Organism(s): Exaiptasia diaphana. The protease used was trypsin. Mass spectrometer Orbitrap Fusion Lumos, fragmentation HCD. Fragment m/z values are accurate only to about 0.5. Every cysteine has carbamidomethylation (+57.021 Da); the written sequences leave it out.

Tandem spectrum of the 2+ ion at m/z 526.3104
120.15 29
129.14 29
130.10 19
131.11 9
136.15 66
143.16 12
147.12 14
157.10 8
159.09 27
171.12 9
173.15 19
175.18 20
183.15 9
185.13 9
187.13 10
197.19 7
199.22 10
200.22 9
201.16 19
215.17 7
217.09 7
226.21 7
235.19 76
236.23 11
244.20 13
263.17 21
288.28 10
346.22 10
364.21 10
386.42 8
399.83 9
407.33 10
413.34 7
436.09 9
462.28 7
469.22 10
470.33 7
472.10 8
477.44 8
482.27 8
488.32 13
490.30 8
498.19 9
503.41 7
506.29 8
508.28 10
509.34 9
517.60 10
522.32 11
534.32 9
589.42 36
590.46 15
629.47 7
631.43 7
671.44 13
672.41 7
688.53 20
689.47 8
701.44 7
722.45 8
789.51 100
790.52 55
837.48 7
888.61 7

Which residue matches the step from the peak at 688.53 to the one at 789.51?
A difference of 100.98 is observed; it matches threonine (T), residue mass 101.05.

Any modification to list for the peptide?
No, none to report.

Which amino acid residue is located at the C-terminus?
R, that is, arginine.

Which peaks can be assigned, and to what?
  175.18 y1 +R
  288.28 y2 +L
  488.32 y4 +SL
  589.42 y5 +T
  688.53 y6 +V
  789.51 y7 +T
  888.61 y8 +V
  263.17 b2 +YV
  364.21 b3 +T
  157.10 y1-H2O
  671.44 y6-NH3
  386.42 y7-H2O++
  346.22 b3-H2O
  235.19 a2
  517.60 p-H2O++
  590.46 y5 isotope
  672.41 y6-NH3 isotope
  689.47 y6 isotope
  790.52 y7 isotope

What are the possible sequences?
YVTVTSLLR (confidence 0.99)

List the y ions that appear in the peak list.
y1, y2, y4, y5, y6, y7 and y8.

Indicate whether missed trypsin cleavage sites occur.
No, none.

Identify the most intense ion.
m/z 789.51 is labelled y7, which refers to the last 7 residues (TVTSLLR), charge 1+.